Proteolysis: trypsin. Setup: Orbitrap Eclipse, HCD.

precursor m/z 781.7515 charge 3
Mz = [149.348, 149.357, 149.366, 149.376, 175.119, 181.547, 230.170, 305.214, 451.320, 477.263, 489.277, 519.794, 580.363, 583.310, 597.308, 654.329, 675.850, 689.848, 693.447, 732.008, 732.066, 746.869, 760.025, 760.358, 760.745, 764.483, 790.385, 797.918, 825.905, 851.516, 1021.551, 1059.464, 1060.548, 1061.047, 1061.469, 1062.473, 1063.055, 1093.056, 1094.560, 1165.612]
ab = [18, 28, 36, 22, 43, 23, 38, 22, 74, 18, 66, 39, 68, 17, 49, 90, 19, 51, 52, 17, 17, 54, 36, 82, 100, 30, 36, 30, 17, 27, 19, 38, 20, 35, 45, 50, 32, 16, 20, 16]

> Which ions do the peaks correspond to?
y1 451.320, y2 580.363, y3 693.447, y4 764.483, y5 851.516, b8²⁺ 597.308, b9²⁺ 654.329, b10²⁺ 689.848, b11²⁺ 746.869, b12²⁺ 790.385, b13²⁺ 825.905, whole tag 305.214

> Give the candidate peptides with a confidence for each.
[+304.2071]-RTETANSENANSALEK[+304.2071]
Confidence in the match: 0.99

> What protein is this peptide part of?
BEN domain-containing protein 6 (Bend6, Q6PFX2), residues 23 to 38.

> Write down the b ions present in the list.
b8, b9, b10, b11, b12 and b13.

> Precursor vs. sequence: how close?
The calculated value is m/z 781.7514, and the resulting error is +0.2 ppm.

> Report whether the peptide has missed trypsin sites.
Yes: after R1 (1 in all).